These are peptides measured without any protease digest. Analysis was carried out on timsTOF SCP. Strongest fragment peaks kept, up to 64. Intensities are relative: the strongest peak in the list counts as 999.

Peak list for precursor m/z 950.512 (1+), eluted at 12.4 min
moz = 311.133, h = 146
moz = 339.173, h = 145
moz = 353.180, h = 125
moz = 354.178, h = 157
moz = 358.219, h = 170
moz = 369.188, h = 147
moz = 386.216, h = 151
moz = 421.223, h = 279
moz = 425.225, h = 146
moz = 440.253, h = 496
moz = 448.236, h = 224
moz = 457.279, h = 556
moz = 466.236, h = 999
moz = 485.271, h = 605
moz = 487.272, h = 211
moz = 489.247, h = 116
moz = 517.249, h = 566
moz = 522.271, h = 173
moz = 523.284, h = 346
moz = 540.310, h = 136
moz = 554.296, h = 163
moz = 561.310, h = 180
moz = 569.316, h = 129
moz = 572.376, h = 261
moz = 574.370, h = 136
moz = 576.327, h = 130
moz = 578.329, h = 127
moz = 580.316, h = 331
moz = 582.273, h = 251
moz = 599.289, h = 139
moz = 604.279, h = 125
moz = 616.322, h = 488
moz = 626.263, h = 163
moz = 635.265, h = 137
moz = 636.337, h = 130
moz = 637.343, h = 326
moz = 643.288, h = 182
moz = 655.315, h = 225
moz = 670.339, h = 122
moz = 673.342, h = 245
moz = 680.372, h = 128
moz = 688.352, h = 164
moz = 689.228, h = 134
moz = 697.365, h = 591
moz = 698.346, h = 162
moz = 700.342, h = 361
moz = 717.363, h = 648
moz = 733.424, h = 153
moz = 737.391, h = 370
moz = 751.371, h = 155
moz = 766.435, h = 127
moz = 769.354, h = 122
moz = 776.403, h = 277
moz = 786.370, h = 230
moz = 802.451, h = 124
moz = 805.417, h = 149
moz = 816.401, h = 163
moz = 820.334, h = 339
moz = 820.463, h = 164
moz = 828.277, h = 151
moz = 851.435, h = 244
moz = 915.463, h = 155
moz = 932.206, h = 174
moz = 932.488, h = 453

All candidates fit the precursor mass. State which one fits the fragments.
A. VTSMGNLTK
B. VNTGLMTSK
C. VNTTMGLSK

It is B, VNTGLMTSK.

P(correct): 99%
Annotation: 466.236 y4; 636.337 y6; 737.391 y7; 851.435 y8; 485.271 b5; 616.322 b6; 717.363 b7; 561.310 y5-H2O; 354.178 b4-H2O; 599.289 b6-NH3; 700.342 b7-NH3; 457.279 a5; 932.488 precursor-H2O